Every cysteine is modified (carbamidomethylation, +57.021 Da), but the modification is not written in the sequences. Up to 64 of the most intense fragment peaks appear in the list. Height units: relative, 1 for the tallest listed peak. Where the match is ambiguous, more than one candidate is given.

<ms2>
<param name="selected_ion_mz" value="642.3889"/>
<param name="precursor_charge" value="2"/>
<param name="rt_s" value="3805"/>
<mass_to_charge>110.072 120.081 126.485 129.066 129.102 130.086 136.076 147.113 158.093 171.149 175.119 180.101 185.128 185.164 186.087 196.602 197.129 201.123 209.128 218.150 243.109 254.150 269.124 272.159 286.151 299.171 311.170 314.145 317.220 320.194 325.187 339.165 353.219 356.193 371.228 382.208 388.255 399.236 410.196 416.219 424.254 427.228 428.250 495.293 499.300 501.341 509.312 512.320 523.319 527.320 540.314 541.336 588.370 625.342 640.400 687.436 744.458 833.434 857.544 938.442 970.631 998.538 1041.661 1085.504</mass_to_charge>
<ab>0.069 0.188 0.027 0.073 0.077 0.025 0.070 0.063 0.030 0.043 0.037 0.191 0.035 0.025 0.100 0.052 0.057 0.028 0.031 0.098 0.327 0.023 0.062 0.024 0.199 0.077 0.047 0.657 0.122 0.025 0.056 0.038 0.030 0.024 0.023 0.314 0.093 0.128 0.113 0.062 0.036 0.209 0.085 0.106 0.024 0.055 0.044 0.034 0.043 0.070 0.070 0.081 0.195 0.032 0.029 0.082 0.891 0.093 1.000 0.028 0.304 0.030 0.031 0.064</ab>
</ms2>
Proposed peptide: GANAILGVSLAVAK
Conf.: 99%
Modifications: none; Elemental formula: C57H102N16O17; Monoisotopic mass: 1282.7609 Da; Mass error: +1.8 ppm; Share of listed intensity explained: 70%; Backbone bonds with an ion: 12 of 13; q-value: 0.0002; Protein match: Enolase (SMACR_00379, A0A8S8ZQ61); Location: 107-120; Organism: Sordaria macrospora
Peak annotations:
857.544 y9
744.458 y8
314.145 b4
243.109 b3
970.631 y10
427.228 b5
286.151 a4
588.370 y6
399.236 a5
317.220 y3
410.196 b5-NH3
186.087 internal AN
218.150 y2
388.255 y4
687.436 y7
129.102 y1-H2O
299.171 internal NAI
129.066 b2
540.314 b6
147.113 y1
501.341 y5
185.128 internal AI
512.320 a6
1041.661 y11
158.093 internal AN-CO
201.123 y2-NH3
130.086 y1-NH3
272.159 internal SLA
371.228 y4-NH3
254.150 internal SLA-H2O

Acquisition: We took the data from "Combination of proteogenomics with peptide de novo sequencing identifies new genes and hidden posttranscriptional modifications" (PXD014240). Material from Sordaria macrospora was analysed. Cleavage enzyme: trypsin.